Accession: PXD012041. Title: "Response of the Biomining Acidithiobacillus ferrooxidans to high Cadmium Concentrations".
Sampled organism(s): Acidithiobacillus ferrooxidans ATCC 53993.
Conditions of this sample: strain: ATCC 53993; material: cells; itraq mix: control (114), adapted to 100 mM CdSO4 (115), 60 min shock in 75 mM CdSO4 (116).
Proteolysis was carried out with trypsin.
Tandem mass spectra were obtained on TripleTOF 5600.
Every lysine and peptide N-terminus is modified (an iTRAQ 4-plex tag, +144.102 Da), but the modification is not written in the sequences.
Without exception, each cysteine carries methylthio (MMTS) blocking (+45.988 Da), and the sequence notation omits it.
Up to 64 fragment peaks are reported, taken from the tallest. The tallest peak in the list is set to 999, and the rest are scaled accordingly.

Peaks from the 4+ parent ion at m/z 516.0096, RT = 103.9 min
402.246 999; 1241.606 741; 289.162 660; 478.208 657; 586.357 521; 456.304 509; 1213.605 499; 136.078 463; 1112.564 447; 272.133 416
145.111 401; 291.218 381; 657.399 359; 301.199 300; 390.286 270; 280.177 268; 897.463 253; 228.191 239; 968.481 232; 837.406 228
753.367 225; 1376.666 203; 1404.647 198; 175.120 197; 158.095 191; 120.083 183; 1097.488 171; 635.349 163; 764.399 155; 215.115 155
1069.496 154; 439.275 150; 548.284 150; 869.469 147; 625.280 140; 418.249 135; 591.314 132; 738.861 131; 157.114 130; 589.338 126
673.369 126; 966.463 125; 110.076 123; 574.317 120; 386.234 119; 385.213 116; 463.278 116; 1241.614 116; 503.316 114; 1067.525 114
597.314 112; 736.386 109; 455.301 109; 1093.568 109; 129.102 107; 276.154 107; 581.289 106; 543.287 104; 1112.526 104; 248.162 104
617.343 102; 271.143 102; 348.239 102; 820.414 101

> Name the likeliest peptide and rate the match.
MSDFKTNEYAALLGGR (90%)

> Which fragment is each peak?
120.083 F immonium
136.078 Y immonium
158.095 y1-17
175.120 y1
215.115 y2-17
272.133 y3-17
276.154 b1
289.162 y3
385.213 y4-17
402.246 y4
478.208 b3
586.357 y6
625.280 b4
657.399 y7
897.463 b5
1112.564 b7
1213.605 a8
1241.606 b8
1376.666 a9
1404.647 b9

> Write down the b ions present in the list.
b1, b3, b4, b5, b7, b8 and b9.